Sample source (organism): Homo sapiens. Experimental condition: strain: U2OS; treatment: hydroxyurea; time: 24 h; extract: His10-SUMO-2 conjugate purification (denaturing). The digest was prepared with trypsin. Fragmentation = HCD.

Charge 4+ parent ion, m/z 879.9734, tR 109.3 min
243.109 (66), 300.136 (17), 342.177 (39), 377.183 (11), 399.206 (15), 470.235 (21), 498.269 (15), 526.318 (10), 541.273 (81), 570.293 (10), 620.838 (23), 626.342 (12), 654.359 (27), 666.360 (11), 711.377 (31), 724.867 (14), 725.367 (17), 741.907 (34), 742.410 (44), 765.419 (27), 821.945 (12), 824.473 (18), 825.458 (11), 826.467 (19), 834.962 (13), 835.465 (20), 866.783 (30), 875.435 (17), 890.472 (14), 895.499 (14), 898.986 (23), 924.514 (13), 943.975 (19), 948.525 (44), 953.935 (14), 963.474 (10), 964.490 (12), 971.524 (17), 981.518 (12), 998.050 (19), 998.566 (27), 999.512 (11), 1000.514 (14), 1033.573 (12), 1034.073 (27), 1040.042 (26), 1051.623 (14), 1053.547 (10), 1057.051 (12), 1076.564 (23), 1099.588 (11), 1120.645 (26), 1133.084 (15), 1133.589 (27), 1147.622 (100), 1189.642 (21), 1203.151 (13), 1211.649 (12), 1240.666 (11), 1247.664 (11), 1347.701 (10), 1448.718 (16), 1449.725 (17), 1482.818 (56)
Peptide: (carb)-AQVQALGLAEAQPMAVVQSVPGAHPVPVYAFSIK
Match confidence: 99%
Mods: carbamylation on the N-terminus
Monoisotopic mass: 3515.8599 Da
Explained intensity: 62%
Bond coverage: 19 of 33
Taxon: Homo sapiens
Neutral mass: 3515.864 Da
Stretches of unproven order: A1-Q2, E10-A11, P13-M14, S19-V20, P21-H24, P27-K34
Peak labels: y8 (924.514), y10 (1120.645), y14 (1482.818), y14²⁺ (741.907), y16²⁺ (834.962), y17²⁺ (898.986), y18²⁺ (948.525), y19²⁺ (998.050), y20²⁺ (1033.573), y22²⁺ (1147.622), y22³⁺ (765.419), y23²⁺ (1211.649), b2 (243.109), b3 (342.177), b4 (470.235), b5 (541.273), b6 (654.359), b7 (711.377), b8 (824.473), b9 (895.499), b25²⁺ (1247.664), y11-NH3 (1240.666), y11-NH3²⁺ (620.838), y17-NH3²⁺ (890.472), y23-NH3²⁺ (1203.151), int PMA (300.136), int PMAV (399.206), y14²⁺ isotope (742.410), y16²⁺ isotope (835.465), y20²⁺ isotope (1034.073)